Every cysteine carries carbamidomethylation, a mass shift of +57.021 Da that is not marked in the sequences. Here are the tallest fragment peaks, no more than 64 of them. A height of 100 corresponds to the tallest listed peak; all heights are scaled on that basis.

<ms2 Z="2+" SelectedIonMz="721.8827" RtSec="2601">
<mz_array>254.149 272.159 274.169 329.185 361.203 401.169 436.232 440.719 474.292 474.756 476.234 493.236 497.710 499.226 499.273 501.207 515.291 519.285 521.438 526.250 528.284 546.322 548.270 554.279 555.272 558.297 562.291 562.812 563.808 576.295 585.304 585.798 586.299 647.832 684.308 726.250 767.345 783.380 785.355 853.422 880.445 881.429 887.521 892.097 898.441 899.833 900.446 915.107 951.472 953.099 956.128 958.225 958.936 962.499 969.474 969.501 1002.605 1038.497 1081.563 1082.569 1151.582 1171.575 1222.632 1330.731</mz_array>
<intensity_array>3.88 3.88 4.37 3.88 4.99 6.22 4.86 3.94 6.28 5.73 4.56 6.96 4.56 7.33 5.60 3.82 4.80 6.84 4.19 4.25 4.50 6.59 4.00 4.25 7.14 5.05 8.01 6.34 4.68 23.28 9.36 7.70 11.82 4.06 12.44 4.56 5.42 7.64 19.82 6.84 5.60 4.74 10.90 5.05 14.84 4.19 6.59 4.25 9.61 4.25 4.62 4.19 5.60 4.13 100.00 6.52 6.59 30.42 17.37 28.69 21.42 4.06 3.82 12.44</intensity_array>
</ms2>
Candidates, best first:
1. ANVFHDTLALSAAL, probability 90%
Molecular formula: C65H103N17O20; Precursor error: -3.9 ppm; Intensity explained: 52%; Protein: TonB-dependent receptor (CCNA_00028, A0A0H3C5S7); Residues: 586-599; Taxon: Caulobacter vibrioides; Neutral mass: 1441.751 Da; Cleavage: one end was not made by the enzyme; Order taken from the database: A1-D6, A12-L14
Interpreted peaks: 254.15: internal-ALS-H2O, 272.16: internal-ALS, 361.20: y4+, 440.72: b8-H2O++, 474.29: y5+, 476.23: b9-H2O++, 499.23: internal-VFHD, 501.21: internal-FHDT, 576.30: b11-H2O++, 585.30: b11++, 647.83: b13-NH3++, 684.31: b6+, 767.35: b7-H2O+, 785.36: b7+, 880.45: b8-H2O+, 881.43: b8-NH3+, 898.44: b8+, 951.47: b9-H2O+, 969.47: b9+, 1082.57: b10+, 1151.58: b11-H2O+, 1222.63: b12-H2O+

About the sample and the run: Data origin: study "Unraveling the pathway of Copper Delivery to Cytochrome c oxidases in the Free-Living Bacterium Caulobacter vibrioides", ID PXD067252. This one is from Caulobacter vibrioides NA1000. The digest was prepared with trypsin. The peptides were measured on timsTOF Pro.